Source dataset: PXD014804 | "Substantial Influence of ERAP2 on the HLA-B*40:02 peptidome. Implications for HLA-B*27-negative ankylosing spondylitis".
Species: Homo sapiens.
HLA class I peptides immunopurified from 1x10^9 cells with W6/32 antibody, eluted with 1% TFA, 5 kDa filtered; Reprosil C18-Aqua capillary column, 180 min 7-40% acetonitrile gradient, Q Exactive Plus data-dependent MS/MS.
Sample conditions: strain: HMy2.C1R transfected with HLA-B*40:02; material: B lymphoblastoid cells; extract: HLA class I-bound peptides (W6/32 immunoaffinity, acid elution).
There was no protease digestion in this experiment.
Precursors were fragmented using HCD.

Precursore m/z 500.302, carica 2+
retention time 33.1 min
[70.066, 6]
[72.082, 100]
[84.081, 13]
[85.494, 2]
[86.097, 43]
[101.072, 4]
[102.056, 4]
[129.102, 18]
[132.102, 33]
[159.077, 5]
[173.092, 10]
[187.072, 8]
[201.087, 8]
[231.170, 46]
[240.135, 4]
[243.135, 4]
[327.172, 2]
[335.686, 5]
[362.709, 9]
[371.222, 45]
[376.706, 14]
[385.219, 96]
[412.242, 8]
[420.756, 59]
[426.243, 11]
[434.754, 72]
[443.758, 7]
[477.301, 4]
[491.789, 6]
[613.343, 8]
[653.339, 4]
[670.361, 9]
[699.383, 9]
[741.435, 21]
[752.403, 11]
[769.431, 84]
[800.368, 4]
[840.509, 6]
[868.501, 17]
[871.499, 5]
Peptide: KERAQGVVL (very strong)
Mods: none | Formula: C43H78N14O13 | Calculated monoisotopic mass: 998.5873 Da | Share of listed intensity explained: 75% | Cleavages seen: 5 of 8 | From protein: Actin-related protein 2/3 complex subunit 5-like protein (ARPC5L, Q9BPX5)
Fragment annotation:
132.102  y1
231.170  y2
871.499  y8
613.343  b5
670.361  b6
335.686  b6^2+
769.431  b7
385.219  b7^2+
868.501  b8
434.754  b8^2+
240.135  b2-H2O
653.339  b6-NH3
327.172  b6-NH3^2+
752.403  b7-NH3
376.706  b7-NH3^2+
426.243  b8-NH3^2+
741.435  a7
840.509  a8
491.789  p-NH3^2+
72.082  Imm-V
84.081  Imm-K-NH3
86.097  Imm-L/I
101.072  Imm-Q
102.056  Imm-E